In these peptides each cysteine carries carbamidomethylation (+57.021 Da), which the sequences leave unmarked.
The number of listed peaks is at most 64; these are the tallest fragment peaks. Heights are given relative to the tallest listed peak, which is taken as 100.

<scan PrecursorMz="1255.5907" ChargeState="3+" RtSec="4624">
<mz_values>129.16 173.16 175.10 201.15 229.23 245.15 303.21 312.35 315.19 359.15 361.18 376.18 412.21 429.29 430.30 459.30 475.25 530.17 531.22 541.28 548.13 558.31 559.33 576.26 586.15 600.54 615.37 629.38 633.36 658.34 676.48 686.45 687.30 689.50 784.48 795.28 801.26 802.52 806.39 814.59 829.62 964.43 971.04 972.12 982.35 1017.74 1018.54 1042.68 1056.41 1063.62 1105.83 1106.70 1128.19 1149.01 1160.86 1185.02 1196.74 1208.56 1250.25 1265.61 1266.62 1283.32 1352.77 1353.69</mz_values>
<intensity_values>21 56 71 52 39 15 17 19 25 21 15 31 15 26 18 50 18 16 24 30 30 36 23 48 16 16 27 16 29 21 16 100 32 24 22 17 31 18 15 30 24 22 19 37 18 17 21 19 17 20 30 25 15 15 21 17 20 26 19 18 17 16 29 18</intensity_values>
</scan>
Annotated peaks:
- y1 +R, 175.10
- y3 +FH, 459.30
- y4 +V, 558.31
- y5 +A, 629.38
- y6 +G, 686.45
- y7 +D, 801.26
- y8 +Y, 964.43
- y10 +PF, 1208.56
- y11 +G, 1265.61
- y11++, 633.36
- y22++, 1160.86
- b2 +TV, 201.15
- b3 +N, 315.19
- b4 +N, 429.29
- b5 +F, 576.26
- b20++, 1056.41
- b22++ +SG, 1128.19
- y4-NH3, 541.28
- b4-NH3, 412.21
- b6-NH3, 658.34
- a2, 173.16
- y15++ or y7-NH3, 784.48
- y12 or y26-NH3++, 1352.77
- y6 iso1, 687.30
- y11 iso1, 1266.62
Ranking: {"TVNNFVGLAQGTKDYSTENASGGTSGPFYDGAVFHR": "almost certain, 99%"}
Modifications: none; Chemical formula: C165H242N46O56; Error: -0.0 ppm; Intensity explained: 50%; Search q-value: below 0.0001; Neutral mass: 3763.750 Da

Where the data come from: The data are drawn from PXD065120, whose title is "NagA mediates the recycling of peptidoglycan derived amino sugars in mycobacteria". The material is from Mycolicibacterium smegmatis. Digestion of the proteins employed trypsin. Instrument | Orbitrap Fusion. The fragment scans are low resolution (about ±0.5 m/z).